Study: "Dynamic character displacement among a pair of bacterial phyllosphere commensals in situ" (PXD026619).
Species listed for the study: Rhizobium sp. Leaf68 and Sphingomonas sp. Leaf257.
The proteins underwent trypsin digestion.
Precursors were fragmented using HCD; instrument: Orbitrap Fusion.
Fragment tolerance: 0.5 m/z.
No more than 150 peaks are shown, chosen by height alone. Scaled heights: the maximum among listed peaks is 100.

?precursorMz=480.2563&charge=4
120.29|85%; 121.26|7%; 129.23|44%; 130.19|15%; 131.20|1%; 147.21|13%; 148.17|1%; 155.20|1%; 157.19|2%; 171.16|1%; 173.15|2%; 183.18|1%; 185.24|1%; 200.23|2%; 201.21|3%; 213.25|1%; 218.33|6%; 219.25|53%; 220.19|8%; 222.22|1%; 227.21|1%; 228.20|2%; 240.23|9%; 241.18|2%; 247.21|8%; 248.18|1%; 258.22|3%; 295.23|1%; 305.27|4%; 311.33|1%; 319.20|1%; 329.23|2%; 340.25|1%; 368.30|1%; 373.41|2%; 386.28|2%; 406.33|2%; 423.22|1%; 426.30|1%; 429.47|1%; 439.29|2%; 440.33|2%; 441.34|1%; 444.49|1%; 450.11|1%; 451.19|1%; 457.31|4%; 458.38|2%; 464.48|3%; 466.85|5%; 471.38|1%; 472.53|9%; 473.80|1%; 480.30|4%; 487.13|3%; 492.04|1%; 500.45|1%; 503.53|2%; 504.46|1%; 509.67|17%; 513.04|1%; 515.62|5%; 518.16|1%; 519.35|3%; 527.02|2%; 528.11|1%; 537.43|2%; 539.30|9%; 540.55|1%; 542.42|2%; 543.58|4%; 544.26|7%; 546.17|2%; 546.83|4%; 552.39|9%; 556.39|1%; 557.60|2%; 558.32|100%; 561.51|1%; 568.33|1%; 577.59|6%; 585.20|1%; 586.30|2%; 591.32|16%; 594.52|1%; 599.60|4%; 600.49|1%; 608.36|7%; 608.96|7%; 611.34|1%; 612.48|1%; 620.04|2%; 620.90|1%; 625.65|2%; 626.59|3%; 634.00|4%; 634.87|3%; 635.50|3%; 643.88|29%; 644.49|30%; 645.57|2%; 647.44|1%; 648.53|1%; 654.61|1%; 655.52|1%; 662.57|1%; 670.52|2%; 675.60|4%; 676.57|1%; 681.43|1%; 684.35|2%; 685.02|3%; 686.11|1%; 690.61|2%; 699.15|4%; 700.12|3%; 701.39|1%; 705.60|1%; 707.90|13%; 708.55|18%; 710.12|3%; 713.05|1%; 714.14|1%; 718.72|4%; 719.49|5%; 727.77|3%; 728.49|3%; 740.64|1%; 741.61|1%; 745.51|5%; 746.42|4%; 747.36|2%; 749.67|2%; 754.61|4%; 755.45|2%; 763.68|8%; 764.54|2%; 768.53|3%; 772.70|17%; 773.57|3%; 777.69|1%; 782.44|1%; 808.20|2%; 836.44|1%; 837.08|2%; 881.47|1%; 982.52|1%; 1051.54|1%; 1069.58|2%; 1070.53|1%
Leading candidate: FVGAEKAENARPELTSAK (confidence 99%)
Mods: none; Error: +0.3 ppm; Share of listed intensity explained: 52%; Bonds covered: 10 of 17; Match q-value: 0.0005; Residues whose order the peaks leave open: F1-V2, G3-A4, E8-R11, P12-E13, S16-A17
Peak identities: 120.29 immonium F, 129.23 y(1)-18, 147.21 y(1), 219.25 a(2), 247.21 b(2), 305.27 y(3), 406.33 y(4), 472.53 y(13)^3, 519.35 y(5), 558.32 y(16)^3, 591.32 y(17)^3 or b(17)^3, 608.36 y(11)^2, 643.88 y(12)^2, 707.90 y(13)^2, 745.51 y(7), 763.68 y(14)-18^2, 772.70 y(14)^2